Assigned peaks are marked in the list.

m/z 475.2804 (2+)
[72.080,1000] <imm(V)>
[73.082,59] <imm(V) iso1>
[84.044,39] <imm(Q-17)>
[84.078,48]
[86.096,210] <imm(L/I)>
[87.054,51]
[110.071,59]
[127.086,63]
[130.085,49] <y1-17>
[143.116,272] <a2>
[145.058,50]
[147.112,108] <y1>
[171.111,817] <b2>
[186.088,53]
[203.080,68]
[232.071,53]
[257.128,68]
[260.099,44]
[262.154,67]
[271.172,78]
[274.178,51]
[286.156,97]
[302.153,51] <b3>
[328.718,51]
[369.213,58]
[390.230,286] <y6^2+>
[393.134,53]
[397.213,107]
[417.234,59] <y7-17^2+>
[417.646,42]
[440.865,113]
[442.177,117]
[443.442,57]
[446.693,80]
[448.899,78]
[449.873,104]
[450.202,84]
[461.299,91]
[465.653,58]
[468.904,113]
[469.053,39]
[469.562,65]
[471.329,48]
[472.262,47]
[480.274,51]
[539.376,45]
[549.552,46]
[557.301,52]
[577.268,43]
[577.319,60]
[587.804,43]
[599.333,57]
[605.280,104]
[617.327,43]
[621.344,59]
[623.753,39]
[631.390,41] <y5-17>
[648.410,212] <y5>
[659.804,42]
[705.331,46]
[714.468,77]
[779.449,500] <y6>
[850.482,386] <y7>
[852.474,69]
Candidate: VAMQFLIK (0.95)
Modified residues: none
Monoisotopic mass: 948.5467 Da
Backbone bonds with an ion: 4 of 7
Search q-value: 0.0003
Protein match: VWFA domain-containing protein (L484_023908, W9R5A0)
Protein positions: 88-95

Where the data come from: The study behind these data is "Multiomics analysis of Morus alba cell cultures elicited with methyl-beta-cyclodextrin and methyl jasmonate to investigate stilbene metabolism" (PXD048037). This sample is of Morus alba origin. Conditions of this sample: material: suspension culture cells; extract: total protein, phenol extraction, tryptic digest. Proteolytic enzyme: trypsin. MS2 spectra: CID, acquired on 6550 iFunnel Q-TOF LC/MS.